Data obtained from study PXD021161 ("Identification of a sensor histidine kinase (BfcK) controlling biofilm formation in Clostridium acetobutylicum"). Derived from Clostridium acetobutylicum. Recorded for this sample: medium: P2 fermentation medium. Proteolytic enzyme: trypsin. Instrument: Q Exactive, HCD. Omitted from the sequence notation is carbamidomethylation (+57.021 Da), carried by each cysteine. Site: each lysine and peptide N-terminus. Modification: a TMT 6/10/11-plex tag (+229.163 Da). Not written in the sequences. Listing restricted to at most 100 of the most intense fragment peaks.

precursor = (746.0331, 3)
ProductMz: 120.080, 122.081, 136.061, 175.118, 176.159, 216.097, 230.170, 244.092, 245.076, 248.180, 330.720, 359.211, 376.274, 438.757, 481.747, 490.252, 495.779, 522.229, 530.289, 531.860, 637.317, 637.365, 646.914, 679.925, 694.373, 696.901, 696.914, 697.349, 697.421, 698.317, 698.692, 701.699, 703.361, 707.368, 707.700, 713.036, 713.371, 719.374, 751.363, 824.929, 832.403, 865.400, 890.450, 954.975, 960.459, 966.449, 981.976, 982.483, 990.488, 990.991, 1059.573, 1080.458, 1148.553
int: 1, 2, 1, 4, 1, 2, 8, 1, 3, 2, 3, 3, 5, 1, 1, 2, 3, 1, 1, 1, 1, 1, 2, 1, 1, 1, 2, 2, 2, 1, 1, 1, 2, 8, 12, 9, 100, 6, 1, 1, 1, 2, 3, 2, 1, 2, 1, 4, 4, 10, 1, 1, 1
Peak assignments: y1+ 175.118, y3++ 330.720, y5++ 438.757, y6++ 495.779, b1+ 359.211, b2+ 490.252, b3+ 637.317, b4+ 751.363, b5+ 865.400, b6+ 966.449, y7-H3PO4+ 1059.573, y7-H3PO4++ 530.289, y10-H3PO4++ 694.373, y12-H3PO4++ 824.929, y13-H3PO4++ 890.450, b8-H3PO4+ 1148.553, precursor-H3PO4+++ 713.371, internal NT 216.097, Imm-F 120.080, whole tag 230.170
Plausible peptides:
* EMFNNTIS[Phospho]NSEQKR [95%]
Modifications: phosphorylation on S8
Mass error: +0.6 ppm
Bond coverage: 10 of 13
Protein's organism: Clostridium acetobutylicum
Neutral mass: 2235.077 Da